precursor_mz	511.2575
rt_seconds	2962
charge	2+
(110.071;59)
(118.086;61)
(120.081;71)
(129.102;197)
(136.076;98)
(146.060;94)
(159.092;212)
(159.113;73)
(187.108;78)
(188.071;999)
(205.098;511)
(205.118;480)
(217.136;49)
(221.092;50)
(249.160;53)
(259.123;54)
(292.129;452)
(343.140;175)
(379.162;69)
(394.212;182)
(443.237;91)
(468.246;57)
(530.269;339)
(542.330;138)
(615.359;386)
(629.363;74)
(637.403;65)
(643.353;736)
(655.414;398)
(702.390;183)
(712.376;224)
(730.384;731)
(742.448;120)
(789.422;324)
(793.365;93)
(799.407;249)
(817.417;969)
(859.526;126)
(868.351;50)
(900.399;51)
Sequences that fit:
#1 RASQSISSW (high)
PTMs: none | Theoretical neutral mass: 1020.4989 Da | Error: +1.6 ppm | Protein: Immunoglobulin kappa variable 1-5 (IGKV1-5, P01602) | Residues: 46-54 | Protein's organism: Homo sapiens | Precursor neutral mass: 1020.500 Da | Residues the ladder does not order: R1-Q4
Matched peaks:
  817.417 b8
  643.353 b6
  730.384 b7
  205.098 y1
  292.129 y2
  615.359 a6
  530.269 b5
  789.422 a8
  799.407 b8-H2O
  712.376 b7-H2O
  159.092 imm(W)
  702.390 a7
  443.237 b4
  379.162 y3

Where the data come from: Taxon: Homo sapiens. The sample: material: primary tumor tissue (colon); clinical group: colorectal adenocarcinoma; extract: HLA class I peptides (W6/32 immunoprecipitation). Was there a digestion step? No, the peptides were measured without protease treatment. Instrument = Orbitrap Ascend.